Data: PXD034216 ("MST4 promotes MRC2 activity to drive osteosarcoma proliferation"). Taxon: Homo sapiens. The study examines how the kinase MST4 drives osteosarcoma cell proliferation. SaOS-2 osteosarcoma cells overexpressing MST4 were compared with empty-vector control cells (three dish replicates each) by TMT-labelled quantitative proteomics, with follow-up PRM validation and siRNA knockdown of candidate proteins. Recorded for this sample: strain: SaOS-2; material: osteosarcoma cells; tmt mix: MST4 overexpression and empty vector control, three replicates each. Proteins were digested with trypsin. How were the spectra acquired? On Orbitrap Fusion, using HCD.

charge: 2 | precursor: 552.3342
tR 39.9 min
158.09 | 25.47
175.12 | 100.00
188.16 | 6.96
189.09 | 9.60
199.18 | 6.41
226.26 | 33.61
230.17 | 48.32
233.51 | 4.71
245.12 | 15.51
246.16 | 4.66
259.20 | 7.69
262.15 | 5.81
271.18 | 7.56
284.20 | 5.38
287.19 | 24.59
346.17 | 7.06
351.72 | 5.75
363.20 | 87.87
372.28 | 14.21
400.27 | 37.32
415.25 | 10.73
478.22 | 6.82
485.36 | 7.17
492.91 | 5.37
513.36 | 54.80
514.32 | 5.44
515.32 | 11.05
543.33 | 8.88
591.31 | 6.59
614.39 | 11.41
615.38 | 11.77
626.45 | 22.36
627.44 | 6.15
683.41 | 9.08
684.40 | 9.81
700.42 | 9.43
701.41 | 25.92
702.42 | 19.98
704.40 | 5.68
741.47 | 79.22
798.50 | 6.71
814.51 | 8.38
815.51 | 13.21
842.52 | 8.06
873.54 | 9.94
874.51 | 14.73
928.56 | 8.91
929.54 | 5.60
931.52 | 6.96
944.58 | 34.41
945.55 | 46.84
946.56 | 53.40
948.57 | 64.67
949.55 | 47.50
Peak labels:
- 175.12: y1+ +R
- 262.15: y2+ +S
- 363.20: y3+ +T
- 478.22: y4+ +D
- 591.31: y5+ +L
- 704.40: y6+ +L
- 287.19: b1+ +[TMT6plex]-G
- 400.27: b2+ +L
- 513.36: b3+ +L
- 741.47: b5+ +LD
- 842.52: b6+ +T
- 158.09: y1-NH3+
- 245.12: y2-NH3+
- 346.17: y3-NH3+
- 259.20: a1+
- 372.28: a2+
- 485.36: a3+
- 543.33: p-H2O++
- 189.09: internal-TS
- 230.17: tag ion
Possible sequences:
1. [TMT6plex]-GLLLDTSR, probability 50%
2. [TMT6plex]-GILIDTSR, probability 50%